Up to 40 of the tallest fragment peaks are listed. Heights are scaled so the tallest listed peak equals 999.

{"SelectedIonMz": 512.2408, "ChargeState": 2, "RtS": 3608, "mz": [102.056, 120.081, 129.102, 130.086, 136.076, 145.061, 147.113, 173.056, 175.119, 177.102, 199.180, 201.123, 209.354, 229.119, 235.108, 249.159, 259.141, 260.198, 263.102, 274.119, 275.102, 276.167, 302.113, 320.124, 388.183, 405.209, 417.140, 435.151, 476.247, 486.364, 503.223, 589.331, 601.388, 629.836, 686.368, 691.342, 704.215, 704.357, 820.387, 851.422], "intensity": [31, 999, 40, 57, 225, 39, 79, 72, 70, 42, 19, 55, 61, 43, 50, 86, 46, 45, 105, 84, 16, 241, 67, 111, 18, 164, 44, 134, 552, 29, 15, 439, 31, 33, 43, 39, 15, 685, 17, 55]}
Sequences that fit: {"DGFDLAETR": "confident"}
Mods: none; Theoretical neutral mass: 1022.4669 Da; Precursor error: +0.2 ppm; Explained intensity: 80%; Observed mass: 1022.467 Da
Peak labels: 102.06 -> immonium E, 120.08 -> immonium F, 145.06 -> a2, 173.06 -> b2, 175.12 -> y1, 201.12 -> int(DL-CO), 229.12 -> int(DL), 235.11 -> int(FD-CO), 259.14 -> y2-NH3, 263.10 -> int(FD), 276.17 -> y2, 302.11 -> b3-H2O, 320.12 -> b3, 388.18 -> y3-NH3, 405.21 -> y3, 417.14 -> b4-H2O, 435.15 -> b4, 476.25 -> y4, 589.33 -> y5, 704.36 -> y6, 851.42 -> y7

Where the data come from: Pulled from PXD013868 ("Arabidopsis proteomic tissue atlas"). Organism: Arabidopsis thaliana. The sample: strain: Columbia-0; genotype: wild type. The proteins were cleaved with trypsin. Setup: Q Exactive HF, HCD.